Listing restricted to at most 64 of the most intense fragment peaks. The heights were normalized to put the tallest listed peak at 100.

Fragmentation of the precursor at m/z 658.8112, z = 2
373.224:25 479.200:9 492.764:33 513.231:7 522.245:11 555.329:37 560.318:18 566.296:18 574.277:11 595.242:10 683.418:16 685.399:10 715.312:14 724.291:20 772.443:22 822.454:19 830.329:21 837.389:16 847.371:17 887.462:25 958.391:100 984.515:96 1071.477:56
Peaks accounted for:
b(6)	715.312
b(7) +D	830.329
b(8) +Q	958.391
b(9) +I	1071.477
Peptide call: SFEDVHDQIQV
Probability: 90%
Modified residues: none
Formula: C57H85N15O21
Monoisotopic mass: 1315.6044 Da
Backbone bonds with an ion: 4 of 10
Observed mass: 1315.608 Da
Stretches of unproven order: S1-H6, Q10-V11

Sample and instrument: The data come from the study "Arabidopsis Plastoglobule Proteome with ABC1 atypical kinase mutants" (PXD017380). Taxon: Arabidopsis thaliana. The sample: strain: Col-0; time: 2.5 weeks growth; medium: soil, 16 hour photoperiod. Proteolytic enzyme: trypsin. These spectra were measured on Q Exactive.